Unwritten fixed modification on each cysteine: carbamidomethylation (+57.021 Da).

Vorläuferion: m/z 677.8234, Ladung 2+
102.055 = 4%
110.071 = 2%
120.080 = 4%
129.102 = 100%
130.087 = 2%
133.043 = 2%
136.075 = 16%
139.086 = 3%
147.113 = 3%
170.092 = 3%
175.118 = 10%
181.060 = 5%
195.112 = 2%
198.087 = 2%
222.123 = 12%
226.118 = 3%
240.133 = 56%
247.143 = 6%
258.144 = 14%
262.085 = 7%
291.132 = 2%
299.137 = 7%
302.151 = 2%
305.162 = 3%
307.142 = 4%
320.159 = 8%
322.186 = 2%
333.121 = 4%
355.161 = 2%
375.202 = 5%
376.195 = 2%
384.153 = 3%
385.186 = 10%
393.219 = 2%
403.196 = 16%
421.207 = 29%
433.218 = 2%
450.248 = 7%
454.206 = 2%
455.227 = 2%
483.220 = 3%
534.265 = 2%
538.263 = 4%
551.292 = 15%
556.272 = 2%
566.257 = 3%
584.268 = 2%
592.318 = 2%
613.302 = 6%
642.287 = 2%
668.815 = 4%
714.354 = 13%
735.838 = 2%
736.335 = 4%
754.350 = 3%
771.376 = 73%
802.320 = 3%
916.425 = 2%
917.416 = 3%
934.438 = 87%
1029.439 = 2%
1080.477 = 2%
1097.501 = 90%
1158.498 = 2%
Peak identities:
* 175.118 = y1 +R
* 322.186 = y2 +F
* 393.219 = y3 +A
* 450.248 = y4 +G
* 551.292 = y5 +T
* 714.354 = y6 +Y
* 771.376 = y7 +G
* 934.438 = y8 +Y
* 1097.501 = y9 +Y
* 613.302 = y10^2+ +K
* 258.144 = b2 +EK
* 421.207 = b3 +Y
* 584.268 = b4 +Y
* 305.162 = y2-17
* 376.195 = y3-17
* 433.218 = y4-17
* 534.265 = y5-17
* 754.350 = y7-17
* 916.425 = y8-18
* 917.416 = y8-17
* 1080.477 = y9-17
* 240.133 = b2-18
* 403.196 = b3-18
* 566.257 = b4-18
* 102.055 = a1
* 556.272 = a4
* 668.815 = precursor-18^2+
* 384.153 = int(YYG)
* 455.227 = int(KYY)
* 120.080 = imm. F
* 136.075 = imm. Y
Best match: EKYYGYTGAFR (99%)
Modifications: none; Theoretical neutral mass: 1353.6354 Da; Precursor mass error: -2.3 ppm; Cleavages seen: 10 of 10; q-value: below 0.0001; Order not fixed by the main ion series: none

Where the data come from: The proteins were cleaved with trypsin. Spectrometer: Orbitrap Exploris 480.